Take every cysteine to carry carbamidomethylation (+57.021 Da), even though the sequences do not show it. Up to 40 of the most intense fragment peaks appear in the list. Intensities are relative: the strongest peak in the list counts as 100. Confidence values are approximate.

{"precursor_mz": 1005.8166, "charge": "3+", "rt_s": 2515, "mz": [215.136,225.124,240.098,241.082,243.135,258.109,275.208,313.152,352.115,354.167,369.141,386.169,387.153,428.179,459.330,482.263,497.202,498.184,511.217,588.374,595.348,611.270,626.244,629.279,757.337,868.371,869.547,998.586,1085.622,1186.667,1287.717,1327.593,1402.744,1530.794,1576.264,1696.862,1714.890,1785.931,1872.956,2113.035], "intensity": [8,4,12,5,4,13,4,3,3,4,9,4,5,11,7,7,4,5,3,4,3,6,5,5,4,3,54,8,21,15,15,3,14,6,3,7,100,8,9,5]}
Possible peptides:
1. ELEQEQEQESAPSGADTTSEPALEAIKK (firm, 99%)
PTMs: none; Chemical formula: C125H203N33O53; Theoretical neutral mass: 3014.4204 Da; Intensity explained: 91%; Backbone bonds with an ion: 16 of 27; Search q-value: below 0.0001; From protein: Tetratricopeptide repeat protein (FUT82_13950, A0A0B7GUY7); Residues whose order the peaks leave open: E1-L2, E3-E5, E7-E9, P12-S13, G14-A15, P21-L23, A25-I26
Peak labels:
215.136: a2
225.124: b2-H2O
240.098: internal-EQ-H2O
243.135: b2
258.109: internal-EQ
275.208: y2
313.152: internal-APSG
354.167: b3-H2O
369.141: internal-EQE-H2O
386.169: internal-QEQ
387.153: internal-EQE
428.179: internal-PSGAD
459.330: y4
482.263: internal-PALEA
588.374: y5
595.348: internal-PALEAI
611.270: b5-H2O
629.279: b5
757.337: b6
868.371: b7-H2O
869.547: y8
998.586: y9
1085.622: y10
1186.667: y11
1287.717: y12
1402.744: y13
1530.794: y15
1714.890: y17
1785.931: y18
1872.956: y19
2113.035: y21-NH3

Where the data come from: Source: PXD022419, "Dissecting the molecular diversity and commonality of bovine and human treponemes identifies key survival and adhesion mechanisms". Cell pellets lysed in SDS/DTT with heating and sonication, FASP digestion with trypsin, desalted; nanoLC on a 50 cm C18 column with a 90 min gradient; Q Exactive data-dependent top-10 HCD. The sample: organism: Treponema phagedenis; material: cell pellet. The proteins were cleaved with trypsin. The mass spectrometer was Q Exactive.